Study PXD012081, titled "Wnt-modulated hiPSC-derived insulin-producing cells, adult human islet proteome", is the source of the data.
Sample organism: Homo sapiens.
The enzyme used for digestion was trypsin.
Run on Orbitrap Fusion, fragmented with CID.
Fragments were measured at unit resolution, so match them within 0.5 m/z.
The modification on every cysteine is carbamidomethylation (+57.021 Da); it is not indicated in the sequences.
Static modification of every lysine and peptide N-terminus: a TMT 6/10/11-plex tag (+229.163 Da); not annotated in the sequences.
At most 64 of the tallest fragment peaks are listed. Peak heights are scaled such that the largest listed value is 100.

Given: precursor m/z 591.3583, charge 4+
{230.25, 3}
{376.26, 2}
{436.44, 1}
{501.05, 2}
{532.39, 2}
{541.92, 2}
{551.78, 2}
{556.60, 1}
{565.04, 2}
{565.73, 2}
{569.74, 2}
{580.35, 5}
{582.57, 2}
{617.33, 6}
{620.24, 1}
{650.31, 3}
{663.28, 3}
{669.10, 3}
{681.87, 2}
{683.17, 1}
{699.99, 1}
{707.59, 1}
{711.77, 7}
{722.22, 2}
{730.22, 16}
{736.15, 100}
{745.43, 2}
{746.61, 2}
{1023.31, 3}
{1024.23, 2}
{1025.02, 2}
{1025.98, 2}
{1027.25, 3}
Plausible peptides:
- GQVKEEGINKSEK (prob. 0.90)
Mods: only the fixed ones
Molecular formula: C92[13C]16H184N22[15N]4O31
Calculated mass: 2361.4039 Da
Precursor error: +0.1 ppm
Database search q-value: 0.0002
Observed mass: 2361.404 Da
Order taken from the database: G1-K4, G7-K13
Ions assigned: 501.05 -> b5++; 565.73 -> b6++; 681.87 -> y8++; 746.61 -> y9++